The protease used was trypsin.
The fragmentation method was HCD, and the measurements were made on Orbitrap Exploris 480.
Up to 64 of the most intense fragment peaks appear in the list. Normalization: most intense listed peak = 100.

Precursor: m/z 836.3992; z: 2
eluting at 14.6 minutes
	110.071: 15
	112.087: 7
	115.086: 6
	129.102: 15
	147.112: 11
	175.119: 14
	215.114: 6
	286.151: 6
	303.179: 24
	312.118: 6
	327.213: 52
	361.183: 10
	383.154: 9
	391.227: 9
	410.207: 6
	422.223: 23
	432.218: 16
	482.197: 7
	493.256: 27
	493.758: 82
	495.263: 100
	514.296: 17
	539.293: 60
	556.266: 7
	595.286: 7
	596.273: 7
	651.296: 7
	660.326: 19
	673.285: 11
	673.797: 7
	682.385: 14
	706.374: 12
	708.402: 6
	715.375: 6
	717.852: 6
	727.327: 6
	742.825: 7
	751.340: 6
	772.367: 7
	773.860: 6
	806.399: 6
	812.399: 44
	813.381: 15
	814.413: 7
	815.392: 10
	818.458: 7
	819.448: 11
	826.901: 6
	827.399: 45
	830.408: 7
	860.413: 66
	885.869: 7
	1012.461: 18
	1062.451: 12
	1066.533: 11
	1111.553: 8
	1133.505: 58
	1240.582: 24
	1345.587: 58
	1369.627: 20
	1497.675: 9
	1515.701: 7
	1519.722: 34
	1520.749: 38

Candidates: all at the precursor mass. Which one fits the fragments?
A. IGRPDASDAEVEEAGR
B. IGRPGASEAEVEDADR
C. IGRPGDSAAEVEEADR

A: IGRPDASDAEVEEAGR. The b and y ions that match come to 19 for A, 7 for B and 7 for C.

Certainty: 99%
Fragment matches:
112.087	R-NH3 immonium
175.119	y1
215.114	y2-NH3
286.151	y3-NH3
303.179	y3
327.213	b3
432.218	y4
539.293	b5
556.266	b11^2
660.326	y6
673.285	y13^2
742.825	y14-NH3^2
751.340	y14^2
812.399	b8
827.399	p-H2O^2
860.413	y8
1012.461	b10
1062.451	y10
1111.553	b11
1133.505	y11
1240.582	b12
1345.587	y13
1369.627	b13
1497.675	b15